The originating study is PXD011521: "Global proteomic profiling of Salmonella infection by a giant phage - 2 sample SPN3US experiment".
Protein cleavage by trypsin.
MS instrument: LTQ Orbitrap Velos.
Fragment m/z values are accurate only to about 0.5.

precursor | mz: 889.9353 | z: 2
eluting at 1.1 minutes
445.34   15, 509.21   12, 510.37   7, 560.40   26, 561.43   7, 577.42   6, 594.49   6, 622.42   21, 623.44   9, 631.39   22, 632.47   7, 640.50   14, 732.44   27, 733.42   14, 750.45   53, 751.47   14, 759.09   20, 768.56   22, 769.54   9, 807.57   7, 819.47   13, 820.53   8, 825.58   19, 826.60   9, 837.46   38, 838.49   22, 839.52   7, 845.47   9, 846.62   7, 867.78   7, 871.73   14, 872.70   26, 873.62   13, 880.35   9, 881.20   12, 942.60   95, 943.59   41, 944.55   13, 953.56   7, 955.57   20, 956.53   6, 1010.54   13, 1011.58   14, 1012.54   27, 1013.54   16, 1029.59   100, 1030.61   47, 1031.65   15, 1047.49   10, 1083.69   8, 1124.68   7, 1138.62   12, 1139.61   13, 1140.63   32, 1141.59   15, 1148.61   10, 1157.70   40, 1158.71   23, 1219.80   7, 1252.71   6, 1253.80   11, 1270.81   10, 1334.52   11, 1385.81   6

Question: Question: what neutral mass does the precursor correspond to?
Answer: 1777.856 Da = 2 × (m/z − 1.00728).

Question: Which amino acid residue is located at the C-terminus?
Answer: Arginine (R).

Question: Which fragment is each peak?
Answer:
y4	445.34
y5	560.40
y6	631.39
y8	845.47
y9	942.60
y10	1029.59
y11	1157.70
y12	1270.81
y13	1385.81
y14++	759.09
b4	509.21
b5	622.42
b6	750.45
b7	837.46
b9	1047.49
b10	1148.61
b11	1219.80
y10-H2O	1011.58
y11-NH3	1140.63
y12-H2O	1252.71
b7-H2O	819.47
a5	594.49
y7 or b6-H2O	732.44
parent-H2O++	881.20
y5 iso1	561.43
b5 iso1	623.44
y6 iso1	632.47
b6 iso1	751.47
b7 iso1	838.49
y9 iso1	943.59
y10 iso1	1030.61
y11-NH3 iso1	1141.59
y11 iso1	1158.71

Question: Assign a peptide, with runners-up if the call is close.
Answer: YVMDLQSPLTADGNVR (99%)

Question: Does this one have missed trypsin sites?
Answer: Missed cleavages: none.